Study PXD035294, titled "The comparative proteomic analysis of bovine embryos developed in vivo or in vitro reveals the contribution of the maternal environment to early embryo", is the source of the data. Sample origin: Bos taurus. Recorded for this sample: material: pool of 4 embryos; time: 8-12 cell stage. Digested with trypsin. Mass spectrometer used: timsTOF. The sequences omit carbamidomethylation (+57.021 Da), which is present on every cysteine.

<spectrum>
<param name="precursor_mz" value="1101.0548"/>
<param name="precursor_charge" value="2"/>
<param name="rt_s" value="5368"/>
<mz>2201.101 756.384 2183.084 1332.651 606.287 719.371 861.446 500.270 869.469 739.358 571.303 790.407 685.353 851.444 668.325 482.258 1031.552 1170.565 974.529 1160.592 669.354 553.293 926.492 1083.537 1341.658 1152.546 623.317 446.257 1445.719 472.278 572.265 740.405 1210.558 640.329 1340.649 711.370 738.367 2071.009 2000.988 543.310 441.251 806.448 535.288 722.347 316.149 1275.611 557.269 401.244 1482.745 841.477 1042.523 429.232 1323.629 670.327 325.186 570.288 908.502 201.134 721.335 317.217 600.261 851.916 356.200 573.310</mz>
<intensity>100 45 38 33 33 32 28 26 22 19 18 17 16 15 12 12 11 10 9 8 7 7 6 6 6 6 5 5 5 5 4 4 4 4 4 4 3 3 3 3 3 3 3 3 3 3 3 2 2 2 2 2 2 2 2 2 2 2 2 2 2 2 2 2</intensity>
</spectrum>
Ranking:
1) SLDLAANALGDEGIAALCEGLK (confidence 0.99)
Mods: only the fixed ones; Molecular formula: C93H157N25O34S; Mass error: -4.3 ppm; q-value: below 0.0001; Organism: Bos taurus; Order not fixed by the main ion series: S1-L2, G20-K22
Peak assignments:
316.149  b3
317.217  y3
429.232  b4
446.257  y4
472.278  a5
482.258  b5-H2O
500.270  b5
543.310  a6
553.293  b6-H2O
571.303  b6
606.287  y5
668.325  b7-NH3
685.353  b7
719.371  y6
738.367  b8-H2O
739.358  b8-NH3
756.384  b8
790.407  y7
841.477  a9
861.446  y8
869.469  b9
926.492  b10
974.529  y9
1031.552  y10
1152.546  b12-H2O
1160.592  y11
1170.565  b12
1210.558  b13-NH3
1275.611  y12
1323.629  b14-NH3
1332.651  y13
1340.649  b14
1445.719  y14
1482.745  b16
2000.988  y20
2201.101  precursor